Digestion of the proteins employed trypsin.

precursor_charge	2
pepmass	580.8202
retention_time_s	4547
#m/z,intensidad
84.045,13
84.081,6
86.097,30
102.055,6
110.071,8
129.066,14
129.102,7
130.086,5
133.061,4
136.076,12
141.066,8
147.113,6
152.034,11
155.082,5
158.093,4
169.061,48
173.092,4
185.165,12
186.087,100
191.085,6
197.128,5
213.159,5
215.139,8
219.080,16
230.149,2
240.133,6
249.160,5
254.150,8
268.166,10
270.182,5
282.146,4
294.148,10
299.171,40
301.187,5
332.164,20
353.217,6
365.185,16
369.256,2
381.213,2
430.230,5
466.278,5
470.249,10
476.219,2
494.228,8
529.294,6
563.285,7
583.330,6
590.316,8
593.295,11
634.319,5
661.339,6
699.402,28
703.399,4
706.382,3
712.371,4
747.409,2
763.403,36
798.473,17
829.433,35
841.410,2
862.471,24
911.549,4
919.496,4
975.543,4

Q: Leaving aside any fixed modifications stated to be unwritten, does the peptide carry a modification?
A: Yes. To be listed: oxidation on M10.

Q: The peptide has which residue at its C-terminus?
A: That is lysine (K).

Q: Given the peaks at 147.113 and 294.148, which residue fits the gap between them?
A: Subtraction gives 147.035, which matches the residue mass of methionine (M) with oxidation (147.035).

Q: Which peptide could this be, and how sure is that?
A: GQIVGIVEAM[Oxidation]K - 99%

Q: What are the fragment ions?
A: 84.045 [E-H2O immonium]; 84.081 [K-NH3 immonium]; 86.097 [L/I immonium]; 102.055 [E immonium]; 129.102 [y1-H2O]; 130.086 [y1-NH3]; 147.113 [y1]; 158.093 [a2]; 169.061 [b2-NH3]; 185.165 [internal-IV-CO]; 186.087 [b2]; 191.085 [internal-AM[Oxidation]-CO]; 213.159 [internal-IV]; 219.080 [internal-AM[Oxidation]]; 230.149 [y2-CH4SO]; 270.182 [internal-IVG]; 282.146 [b3-NH3]; 294.148 [y2]; 299.171 [b3]; 301.187 [y3-CH4SO]; 365.185 [y3]; 381.213 [b4-NH3]; 430.230 [y4-CH4SO]; 476.219 [y4-H2O]; 494.228 [y4]; 529.294 [y5-CH4SO]; 593.295 [y5]; 699.402 [y7-CH4SO]; 706.382 [y6]; 763.403 [y7]; 798.473 [y8-CH4SO]; 862.471 [y8]; 911.549 [y9-CH4SO]

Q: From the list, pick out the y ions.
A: y1, y2, y3, y4, y5, y6, y7 and y8.